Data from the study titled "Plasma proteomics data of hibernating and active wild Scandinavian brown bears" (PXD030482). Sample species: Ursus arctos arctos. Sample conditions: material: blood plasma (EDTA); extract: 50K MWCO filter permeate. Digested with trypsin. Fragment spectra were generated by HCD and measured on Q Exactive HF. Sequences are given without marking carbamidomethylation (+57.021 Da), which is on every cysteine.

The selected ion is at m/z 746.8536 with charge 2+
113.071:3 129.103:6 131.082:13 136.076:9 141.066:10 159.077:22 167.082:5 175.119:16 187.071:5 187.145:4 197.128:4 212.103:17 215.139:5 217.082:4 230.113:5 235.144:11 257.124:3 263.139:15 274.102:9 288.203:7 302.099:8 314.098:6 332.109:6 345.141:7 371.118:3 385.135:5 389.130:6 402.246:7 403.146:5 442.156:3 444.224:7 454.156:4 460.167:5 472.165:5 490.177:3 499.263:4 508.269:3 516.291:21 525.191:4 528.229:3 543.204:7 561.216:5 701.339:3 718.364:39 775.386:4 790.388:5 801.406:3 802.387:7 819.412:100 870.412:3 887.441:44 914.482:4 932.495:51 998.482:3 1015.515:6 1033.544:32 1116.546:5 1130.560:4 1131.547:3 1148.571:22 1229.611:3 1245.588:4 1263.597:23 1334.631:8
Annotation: [(175.119, "y(1)"), (288.203, "y(2)"), (402.246, "y(3)"), (516.291, "y(4)"), (718.364, "y(5)"), (819.412, "y(6)"), (932.495, "y(7)"), (1033.544, "y(8)"), (1148.571, "y(9)"), (1263.597, "y(10)"), (1334.631, "y(11)"), (159.077, "b(2)"), (230.113, "b(3)"), (345.141, "b(4)"), (460.167, "b(5)"), (561.216, "b(6)"), (499.263, "y(4)-NH3"), (701.339, "y(5)-NH3"), (801.406, "y(6)-H2O"), (802.387, "y(6)-NH3"), (914.482, "y(7)-H2O"), (508.269, "y(8)-H2O 2+"), (1130.560, "y(9)-H2O"), (1131.547, "y(9)-NH3"), (1245.588, "y(10)-H2O"), (141.066, "b(2)-H2O"), (212.103, "b(3)-H2O"), (442.156, "b(5)-H2O"), (543.204, "b(6)-H2O"), (131.082, "a(2)"), (187.071, "internal AD"), (187.145, "internal TL-CO"), (197.128, "internal TL-H2O"), (215.139, "internal TL"), (217.082, "internal DT"), (274.102, "internal SAD"), (302.099, "internal ADD"), (314.098, "internal DDT-H2O"), (332.109, "internal DDT"), (389.130, "internal SADD"), (403.146, "internal ADDT")]
Sequences that fit:
1. ASADDTLTW[Oxidation]NNLR, fairly confident
Formula: C62H97N19O24
Matched intensity: 76%
Bonds covered: 11 of 12
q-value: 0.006
Precursor neutral mass: 1491.693 Da